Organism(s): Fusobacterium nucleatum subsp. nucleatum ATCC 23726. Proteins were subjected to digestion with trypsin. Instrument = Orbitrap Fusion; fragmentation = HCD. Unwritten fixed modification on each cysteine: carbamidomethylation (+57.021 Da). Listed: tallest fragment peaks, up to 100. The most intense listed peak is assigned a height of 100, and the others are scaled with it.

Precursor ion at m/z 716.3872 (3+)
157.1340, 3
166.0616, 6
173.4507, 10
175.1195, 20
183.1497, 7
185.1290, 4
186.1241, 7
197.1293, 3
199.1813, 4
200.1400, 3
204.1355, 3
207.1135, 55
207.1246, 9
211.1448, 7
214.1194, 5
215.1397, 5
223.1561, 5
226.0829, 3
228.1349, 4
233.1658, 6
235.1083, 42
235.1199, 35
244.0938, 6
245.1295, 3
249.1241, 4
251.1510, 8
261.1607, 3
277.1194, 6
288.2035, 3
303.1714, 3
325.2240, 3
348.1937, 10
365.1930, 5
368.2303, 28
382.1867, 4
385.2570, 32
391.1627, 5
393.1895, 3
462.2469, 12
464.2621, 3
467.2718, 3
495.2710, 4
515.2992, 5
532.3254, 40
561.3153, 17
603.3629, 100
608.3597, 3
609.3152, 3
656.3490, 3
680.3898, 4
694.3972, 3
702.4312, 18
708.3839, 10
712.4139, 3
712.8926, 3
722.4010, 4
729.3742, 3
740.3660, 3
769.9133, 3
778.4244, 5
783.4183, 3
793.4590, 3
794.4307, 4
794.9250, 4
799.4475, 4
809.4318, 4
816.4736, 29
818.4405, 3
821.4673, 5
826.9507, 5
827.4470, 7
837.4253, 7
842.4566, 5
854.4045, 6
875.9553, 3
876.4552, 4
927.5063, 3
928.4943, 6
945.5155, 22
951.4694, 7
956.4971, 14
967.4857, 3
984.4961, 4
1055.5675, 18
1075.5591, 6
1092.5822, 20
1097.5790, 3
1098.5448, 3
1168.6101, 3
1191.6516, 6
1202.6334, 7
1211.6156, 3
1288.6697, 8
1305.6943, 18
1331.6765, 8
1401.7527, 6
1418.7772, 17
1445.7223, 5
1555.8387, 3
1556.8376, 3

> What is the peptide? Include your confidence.
YALFPHLNVFENVAFPLR (99%)

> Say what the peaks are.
{"y1": 175.1195, "y2": 288.2035, "y3": 385.2570, "y4": 532.3254, "y5": 603.3629, "y6": 702.4312, "y7": 816.4736, "y8": 945.5155, "y9": 1092.5822, "y10": 1191.6516, "y11": 1305.6943, "y12": 1418.7772, "y13": 1555.8387, "y13^2": 778.4244, "y14^2": 826.9507, "b2": 235.1083, "b3": 348.1937, "b6": 729.3742, "b6^2": 365.1930, "b7": 842.4566, "b8": 956.4971, "b9": 1055.5675, "b10": 1202.6334, "b11": 1331.6765, "b12": 1445.7223, "y3-NH3": 368.2303, "y4-NH3": 515.2992, "y7-NH3": 799.4475, "y8-H2O": 927.5063, "y8-NH3": 928.4943, "y9-NH3": 1075.5591, "y11-NH3": 1288.6697, "y12-NH3": 1401.7527, "y13-NH3^2": 769.9133, "y14-NH3^2": 818.4405, "a2": 207.1135, "internal AL-CO": 157.1340, "internal PL-CO": 183.1497, "internal AL": 185.1290, "internal NV-CO": 186.1241, "internal LN-CO": 200.1400, "internal PH-CO": 207.1246, "internal PL": 211.1448, "internal NV": 214.1194, "internal HL-CO": 223.1561, "internal EN-H2O": 226.0829, "internal LN": 228.1349, "internal LF-CO": 233.1658, "internal PH": 235.1199, "internal EN": 244.0938, "internal FP": 245.1295, "internal FE-CO": 249.1241, "internal HL": 251.1510, "internal LF": 261.1607, "internal FE": 277.1194, "internal FPH": 382.1867, "internal FEN": 391.1627, "internal PHLN": 462.2469, "internal HLNV": 464.2621, "internal LFPH": 495.2710, "internal PHLNV": 561.3153, "internal PHLNVF": 708.3839, "y14^2 isotope": 827.4470, "y13 isotope": 1556.8376}

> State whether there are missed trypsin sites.
No missed sites.

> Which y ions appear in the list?
y1, y2, y3, y4, y5, y6, y7, y8, y9, y10, y11, y12, y13 and y14.

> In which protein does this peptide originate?
Spermidine/putrescine import ATP-binding protein PotA (potA, Q8RI39), residues 86 to 103.